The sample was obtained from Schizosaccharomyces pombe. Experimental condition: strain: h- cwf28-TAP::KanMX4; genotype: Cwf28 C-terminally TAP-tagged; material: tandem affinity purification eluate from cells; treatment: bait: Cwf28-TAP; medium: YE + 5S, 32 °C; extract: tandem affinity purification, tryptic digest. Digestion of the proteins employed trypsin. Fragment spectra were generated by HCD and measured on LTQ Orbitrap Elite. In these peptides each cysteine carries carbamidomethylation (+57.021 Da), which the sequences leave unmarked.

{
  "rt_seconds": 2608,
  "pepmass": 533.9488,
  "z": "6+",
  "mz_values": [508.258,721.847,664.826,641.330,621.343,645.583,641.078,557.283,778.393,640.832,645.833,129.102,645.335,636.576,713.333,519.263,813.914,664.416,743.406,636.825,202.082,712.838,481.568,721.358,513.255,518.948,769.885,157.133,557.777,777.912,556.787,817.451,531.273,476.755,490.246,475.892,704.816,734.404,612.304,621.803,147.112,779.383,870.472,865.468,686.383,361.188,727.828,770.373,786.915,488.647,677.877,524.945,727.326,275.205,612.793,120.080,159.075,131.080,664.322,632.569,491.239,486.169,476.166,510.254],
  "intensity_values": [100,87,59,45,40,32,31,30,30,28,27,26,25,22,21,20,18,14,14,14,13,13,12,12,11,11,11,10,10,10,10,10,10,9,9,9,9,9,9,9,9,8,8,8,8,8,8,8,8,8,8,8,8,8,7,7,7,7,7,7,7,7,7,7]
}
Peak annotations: {"y(1) +K": 147.112, "y(2) +K": 275.205, "y(7)": 870.472, "y(9)^2+ +NE": 557.283, "y(11)^2+ +SQ": 664.826, "y(12)^2+ +N": 721.847, "y(12)^3+": 481.568, "y(13)^2+ +L": 778.393, "y(13)^3+": 519.263, "y(14)^2+ +A": 813.914, "b(3) +KTM": 361.188, "b(4) +F": 508.258, "b(5) +L": 621.343, "b(7) +PV": 817.451, "b(12)^2+": 686.383, "b(13)^2+ +N": 743.406, "b(14)^2+ +S": 786.915, "b(14)^3+": 524.945, "y(1)-18": 129.102, "y(10)-18^2+": 612.304, "y(10)-17^2+": 612.793, "y(12)-18^2+": 712.838, "y(12)-17^2+": 713.333, "y(13)-17^2+": 769.885, "b(4)-18": 490.246, "b(4)-17": 491.239, "b(12)-17^2+": 677.877, "b(13)-18^2+": 734.404, "b(14)-18^2+": 777.912, "internal SA-28": 131.080, "internal SA": 159.075, "internal SN": 202.082, "imm. F": 120.080}
Assignment: KTMFLPVKPLESNSALNSQNEHTEVQ[Deamidated]KK
P(correct): 0.65
Other contenders: KTMFLPVKPLESNSALNSQ[Deamidated]NEHTEVQKK, probability 0.10; KTMFLPVKPLESNSALNSQN[Deamidated]EHTEVQKK, probability 0.05
Localization is not certain.
Precursor neutral mass: 3197.649 Da